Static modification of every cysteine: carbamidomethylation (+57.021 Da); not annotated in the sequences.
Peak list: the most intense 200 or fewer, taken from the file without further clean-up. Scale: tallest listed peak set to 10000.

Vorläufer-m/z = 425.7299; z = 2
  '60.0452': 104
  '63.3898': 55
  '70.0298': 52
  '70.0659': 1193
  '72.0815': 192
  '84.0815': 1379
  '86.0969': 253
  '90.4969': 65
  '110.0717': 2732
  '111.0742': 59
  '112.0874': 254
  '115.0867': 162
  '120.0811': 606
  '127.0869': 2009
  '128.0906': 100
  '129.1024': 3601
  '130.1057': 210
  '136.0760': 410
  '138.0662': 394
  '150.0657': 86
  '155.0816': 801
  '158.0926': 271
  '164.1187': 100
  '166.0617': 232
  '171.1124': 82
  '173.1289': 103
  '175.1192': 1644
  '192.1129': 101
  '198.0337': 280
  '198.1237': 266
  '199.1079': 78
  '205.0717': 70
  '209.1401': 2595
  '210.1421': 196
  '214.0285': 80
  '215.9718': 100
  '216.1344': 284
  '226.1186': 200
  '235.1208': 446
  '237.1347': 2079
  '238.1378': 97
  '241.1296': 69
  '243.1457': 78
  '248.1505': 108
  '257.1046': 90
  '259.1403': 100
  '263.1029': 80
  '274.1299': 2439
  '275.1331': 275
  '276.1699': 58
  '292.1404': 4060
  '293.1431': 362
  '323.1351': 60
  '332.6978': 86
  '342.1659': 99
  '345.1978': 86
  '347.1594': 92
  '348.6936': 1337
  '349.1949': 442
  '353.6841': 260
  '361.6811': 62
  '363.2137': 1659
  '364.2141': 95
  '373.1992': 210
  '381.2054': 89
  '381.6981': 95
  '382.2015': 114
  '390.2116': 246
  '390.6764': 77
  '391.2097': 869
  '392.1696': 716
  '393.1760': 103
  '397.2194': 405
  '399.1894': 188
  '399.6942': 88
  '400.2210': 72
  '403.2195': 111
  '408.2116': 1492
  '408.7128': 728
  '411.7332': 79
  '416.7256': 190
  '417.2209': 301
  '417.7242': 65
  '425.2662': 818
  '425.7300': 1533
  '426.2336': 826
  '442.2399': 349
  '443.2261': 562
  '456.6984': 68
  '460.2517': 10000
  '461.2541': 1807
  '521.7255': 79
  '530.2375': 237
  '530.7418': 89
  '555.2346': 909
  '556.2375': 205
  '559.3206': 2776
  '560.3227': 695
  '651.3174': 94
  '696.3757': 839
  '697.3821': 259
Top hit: GPHVPSTR, confident, 99%
Modifications: none | Formula: C36H59N13O11 | Monoisotopic mass: 849.4457 Da | Matched intensity: 73% | Backbone bonds with an ion: 6 of 7 | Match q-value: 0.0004 | Source protein: Threonine--tRNA ligase (thrS, Q0RFD7) | Organism: Frankia alni | Measured neutral mass: 849.445 Da | Residues the ladder does not order: P5-S6
Annotated peaks: imm S (60.0452), imm P (70.0659), imm V (72.0815), imm H (110.0717), imm H M+1 (111.0742), imm R-NH3 (112.0874), a2 (127.0869), a2 M+1 (128.0906), b2 (155.0816), y1-NH3 (158.0926), y1 (175.1192), int. HV-CO (209.1401), int. HV-CO M+1 (210.1421), int. PH (235.1208), int. HV (237.1347), int. HV M+1 (238.1378), y2-NH3 (259.1403), b3-H2O (274.1299), b3-H2O M+1 (275.1331), y2 (276.1699), b3 (292.1404), b3 M+1 (293.1431), y6^2 (348.6936), y6^2 M+1 (349.1949), a4 (363.2137), a4 M+1 (364.2141), b4-H2O (373.1992), b4 (391.2097), y7^2 (397.2194), p-H2O^2 (416.7256), p-NH3^2 (417.2209), p-NH3^2 M+1 (417.7242), p^2 (425.7300), p^2 M+1 (426.2336), y4-H2O (442.2399), y4-NH3 (443.2261), y4 (460.2517), y4 M+1 (461.2541), y5 (559.3206), y5 M+1 (560.3227), y6 (696.3757), y6 M+1 (697.3821)

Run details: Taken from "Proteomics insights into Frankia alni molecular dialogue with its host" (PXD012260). Source species: Frankia alni ACN14a. Experimental condition: strain: ACN14a. Cleavage enzyme: trypsin. Mass spectrometer: Q Exactive.